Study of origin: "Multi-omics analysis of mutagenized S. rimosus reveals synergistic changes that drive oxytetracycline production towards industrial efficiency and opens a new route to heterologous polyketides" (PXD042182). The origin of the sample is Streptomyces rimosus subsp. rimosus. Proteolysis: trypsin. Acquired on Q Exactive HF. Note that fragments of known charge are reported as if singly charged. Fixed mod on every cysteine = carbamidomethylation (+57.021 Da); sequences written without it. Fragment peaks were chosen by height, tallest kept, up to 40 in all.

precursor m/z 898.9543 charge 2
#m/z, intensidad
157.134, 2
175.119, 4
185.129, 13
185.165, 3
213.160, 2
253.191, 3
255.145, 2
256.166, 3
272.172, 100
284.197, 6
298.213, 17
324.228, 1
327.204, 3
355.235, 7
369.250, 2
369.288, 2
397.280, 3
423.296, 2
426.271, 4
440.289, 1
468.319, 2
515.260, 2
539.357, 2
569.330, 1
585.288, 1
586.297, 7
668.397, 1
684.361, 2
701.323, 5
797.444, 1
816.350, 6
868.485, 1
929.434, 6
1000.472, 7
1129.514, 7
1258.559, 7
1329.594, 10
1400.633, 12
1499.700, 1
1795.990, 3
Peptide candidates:
* LALVAAEEALDDAGADPR | 99%
Mods: none | Chemical formula: C76H125N21O29 | Calculated mass: 1795.8952 Da | Mass error: -0.6 ppm | Bond coverage: 14 of 17 | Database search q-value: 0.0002 | Protein: Actinorhodin polyketide putative beta-ketoacyl synthase 2 (SRIMR7_02400, A0ABY3YSM7) | Protein positions: 92-109 | Taxon: Streptomyces rimosus | Precursor neutral mass: 1795.894 Da | Order taken from the database: L1-A2, G14-D16
Identified fragments: a2 = 157.134, y1 = 175.119, b2 = 185.129, int. LV-CO = 185.165, int. LV = 213.160, y2-NH3 = 255.145, y2 = 272.172, int. ALV = 284.197, b3 = 298.213, int. ALVA = 355.235, a4 = 369.288, b4 = 397.280, b5 = 468.319, y5 = 515.260, b6 = 539.357, y6 = 586.297, b7 = 668.397, y7 = 701.323, b8 = 797.444, y8 = 816.350, b9 = 868.485, y9 = 929.434, y10 = 1000.472, y11 = 1129.514, y12 = 1258.559, y13 = 1329.594, y14 = 1400.633, y15 = 1499.700